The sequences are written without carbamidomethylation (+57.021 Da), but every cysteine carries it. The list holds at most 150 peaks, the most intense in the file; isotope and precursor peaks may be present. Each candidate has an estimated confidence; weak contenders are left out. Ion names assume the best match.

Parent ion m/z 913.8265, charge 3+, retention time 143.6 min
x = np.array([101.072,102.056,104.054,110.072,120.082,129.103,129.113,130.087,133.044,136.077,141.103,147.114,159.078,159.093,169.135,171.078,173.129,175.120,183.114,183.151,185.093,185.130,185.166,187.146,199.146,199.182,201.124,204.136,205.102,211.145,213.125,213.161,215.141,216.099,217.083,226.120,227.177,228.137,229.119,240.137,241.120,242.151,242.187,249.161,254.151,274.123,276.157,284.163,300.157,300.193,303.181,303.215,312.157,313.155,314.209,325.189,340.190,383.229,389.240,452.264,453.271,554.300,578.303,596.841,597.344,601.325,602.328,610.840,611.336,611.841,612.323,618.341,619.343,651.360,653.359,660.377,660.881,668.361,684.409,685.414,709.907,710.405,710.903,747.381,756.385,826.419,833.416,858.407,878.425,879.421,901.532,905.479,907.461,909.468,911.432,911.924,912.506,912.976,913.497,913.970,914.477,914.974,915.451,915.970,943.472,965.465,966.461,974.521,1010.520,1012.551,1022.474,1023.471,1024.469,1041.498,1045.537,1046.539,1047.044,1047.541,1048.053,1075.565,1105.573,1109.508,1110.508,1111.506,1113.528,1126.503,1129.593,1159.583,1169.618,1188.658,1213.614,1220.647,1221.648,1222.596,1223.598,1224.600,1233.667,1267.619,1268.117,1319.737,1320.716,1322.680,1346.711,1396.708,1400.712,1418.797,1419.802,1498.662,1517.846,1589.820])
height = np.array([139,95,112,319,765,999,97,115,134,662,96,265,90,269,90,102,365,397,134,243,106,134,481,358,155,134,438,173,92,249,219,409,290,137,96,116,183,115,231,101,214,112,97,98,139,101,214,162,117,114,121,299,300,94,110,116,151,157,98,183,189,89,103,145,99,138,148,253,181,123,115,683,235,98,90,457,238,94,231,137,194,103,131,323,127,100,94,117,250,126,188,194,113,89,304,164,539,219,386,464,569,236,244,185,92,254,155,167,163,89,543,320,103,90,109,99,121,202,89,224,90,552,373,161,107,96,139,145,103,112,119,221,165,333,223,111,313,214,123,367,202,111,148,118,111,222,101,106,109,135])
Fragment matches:
* 101.072 = Imm-Q
* 102.056 = Imm-E
* 104.054 = Imm-M
* 110.072 = Imm-H
* 120.082 = Imm-F
* 129.113 = Imm-R
* 175.120 = y(1)+
* 187.146 = a(2)+
* 215.141 = b(2)+
* 284.163 = b(3)-H2O+
* 300.193 = internal LSV
* 303.181 = y(2)+
* 383.229 = b(4)-H2O+
* 554.300 = b(11)++
* 602.328 = b(12)-NH3++
* 610.840 = b(12)++
* 618.341 = y(5)+
* 619.343 = y(5)+ iso1
* 651.360 = b(13)-H2O++
* 660.377 = b(13)++
* 660.881 = b(13)++ iso1
* 709.907 = b(14)++
* 710.405 = b(14)++ iso1
* 710.903 = b(14)++ iso2
* 747.381 = y(6)+
* 878.425 = y(7)+
* 879.421 = y(7)+ iso1
* 905.479 = b(9)-H2O+
* 965.465 = y(8)+
* 966.461 = y(8)+ iso1
* 1010.520 = b(10)+
* 1022.474 = y(9)+
* 1023.471 = y(9)+ iso1
* 1024.469 = y(9)+ iso2
* 1109.508 = y(10)+
* 1110.508 = y(10)+ iso1
* 1111.506 = y(10)+ iso2
* 1220.647 = b(12)+
* 1221.648 = b(12)+ iso1
* 1222.596 = y(11)+
* 1223.598 = y(11)+ iso1
* 1224.600 = y(11)+ iso2
* 1319.737 = b(13)+
* 1418.797 = b(14)+
* 1419.802 = b(14)+ iso1
* 1517.846 = b(15)+
Match: TLSVIANSHSPIVVVLSGSMEPAFQR
Assignment confidence: 0.99
Also possible: none
Chemical formula: C121H199N33O37S | Calculated mass: 2738.4425 Da | Matched intensity: 37% | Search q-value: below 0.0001 | Source protein: Signal peptidase complex catalytic subunit SEC11 (SEC11, Q5A869) | Residues: 26-51 | Order taken from the database: T1-L2, S3-S10, P22-F24

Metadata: This sample is of Candida albicans origin. Isolated mitochondria; filter-aided sample preparation with trypsin digestion on 30 kDa spin filters; LC-MS/MS on an LTQ Orbitrap Elite. Digest: trypsin. Mass spectrometer LTQ Orbitrap Elite, fragmentation HCD.